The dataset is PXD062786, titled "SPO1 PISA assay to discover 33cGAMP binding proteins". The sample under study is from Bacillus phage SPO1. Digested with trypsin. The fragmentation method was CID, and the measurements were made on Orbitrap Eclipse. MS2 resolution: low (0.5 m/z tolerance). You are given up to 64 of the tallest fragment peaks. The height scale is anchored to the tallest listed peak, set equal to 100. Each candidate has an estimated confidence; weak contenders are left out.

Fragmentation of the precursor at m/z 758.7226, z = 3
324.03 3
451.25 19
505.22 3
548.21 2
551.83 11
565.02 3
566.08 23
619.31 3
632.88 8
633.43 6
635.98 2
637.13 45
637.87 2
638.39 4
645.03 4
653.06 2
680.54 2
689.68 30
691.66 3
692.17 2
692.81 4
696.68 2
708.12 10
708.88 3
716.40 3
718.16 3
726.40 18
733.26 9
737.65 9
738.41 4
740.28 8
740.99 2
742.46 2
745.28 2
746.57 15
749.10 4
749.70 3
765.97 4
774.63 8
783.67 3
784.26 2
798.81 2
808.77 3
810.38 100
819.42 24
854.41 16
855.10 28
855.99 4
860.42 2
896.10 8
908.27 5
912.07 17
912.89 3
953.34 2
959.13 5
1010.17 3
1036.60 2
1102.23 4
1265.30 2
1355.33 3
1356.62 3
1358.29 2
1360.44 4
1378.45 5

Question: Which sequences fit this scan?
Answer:
* (tmtpro)-GSM(ox)AASGGYYISTAADK(tmtpro) (confidence 99%)

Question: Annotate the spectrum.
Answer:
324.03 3 none
451.25 19 y1
505.22 3 none
548.21 2 none
551.83 11 b9++
565.02 3 none
566.08 23 y2
619.31 3 none
632.88 8 none
633.43 6 none
635.98 2 none
637.13 45 y3
637.87 2 none
638.39 4 none
645.03 4 none
653.06 2 none
680.54 2 none
689.68 30 b11++
691.66 3 none
692.17 2 none
692.81 4 none
696.68 2 y10++
708.12 10 y4
708.88 3 none
716.40 3 none
718.16 3 none
726.40 18 none
733.26 9 b12++
737.65 9 none
738.41 4 none
740.28 8 none
740.99 2 none
742.46 2 none
745.28 2 none
746.57 15 none
749.10 4 none
749.70 3 none
765.97 4 none
774.63 8 b13-H2O++
783.67 3 b13++
784.26 2 none
798.81 2 none
808.77 3 none
810.38 100 b14-H2O++
819.42 24 b14++
854.41 16 none
855.10 28 b15++
855.99 4 none
860.42 2 none
896.10 8 y6
908.27 5 none
912.07 17 b16++
912.89 3 none
953.34 2 none
959.13 5 none
1010.17 3 none
1036.60 2 none
1102.23 4 b9
1265.30 2 b10
1355.33 3 none
1356.62 3 none
1358.29 2 none
1360.44 4 b11-H2O
1378.45 5 b11

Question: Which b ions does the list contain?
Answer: b9, b10, b11, b12, b13, b14, b15 and b16.

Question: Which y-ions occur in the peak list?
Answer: y1, y2, y3, y4, y6 and y10.

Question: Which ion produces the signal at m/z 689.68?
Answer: The ion b11++ gives the peak at m/z 689.68; it corresponds to the first 11 residues (GSMAASGGYYI), charge 2+.